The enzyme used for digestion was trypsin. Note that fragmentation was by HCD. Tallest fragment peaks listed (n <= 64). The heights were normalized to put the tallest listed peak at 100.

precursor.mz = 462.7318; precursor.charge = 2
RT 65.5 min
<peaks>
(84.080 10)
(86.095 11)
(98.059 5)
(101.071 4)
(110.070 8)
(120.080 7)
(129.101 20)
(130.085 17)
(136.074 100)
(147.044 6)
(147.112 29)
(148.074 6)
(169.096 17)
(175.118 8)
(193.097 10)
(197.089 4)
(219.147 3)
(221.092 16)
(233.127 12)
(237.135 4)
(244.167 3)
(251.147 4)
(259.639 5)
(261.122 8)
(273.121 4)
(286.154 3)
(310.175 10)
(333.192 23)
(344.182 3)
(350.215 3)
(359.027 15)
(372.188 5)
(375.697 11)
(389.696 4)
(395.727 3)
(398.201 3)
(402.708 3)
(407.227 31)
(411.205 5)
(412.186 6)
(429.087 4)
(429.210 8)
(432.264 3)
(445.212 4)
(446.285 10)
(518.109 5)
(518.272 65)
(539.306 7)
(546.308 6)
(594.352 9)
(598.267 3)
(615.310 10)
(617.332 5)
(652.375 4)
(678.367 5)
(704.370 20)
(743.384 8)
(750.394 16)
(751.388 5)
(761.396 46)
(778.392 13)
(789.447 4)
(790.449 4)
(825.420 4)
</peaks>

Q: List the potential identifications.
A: YGSANVWK - confident, 99%

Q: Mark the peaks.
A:
imm. Y	136.074
y7	761.396
y1	147.112
y2	333.192
y1-H2O	129.101
y6	704.370
y1-NH3	130.085
b2	221.092
imm. K-NH3	84.080
a2	193.097
y7-H2O	743.384
y4	546.308
internal SANV	372.188
y5	617.332
internal SAN	273.121
y3	432.264
y6-NH3++	344.182

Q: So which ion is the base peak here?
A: m/z 136.074, ion imm. Y, the immonium ion of tyrosine.

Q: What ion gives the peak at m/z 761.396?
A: m/z 761.396 = y7; the last 7 residues (GSANVWK), charge 1+.

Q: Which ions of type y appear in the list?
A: y1, y2, y3, y4, y5, y6 and y7.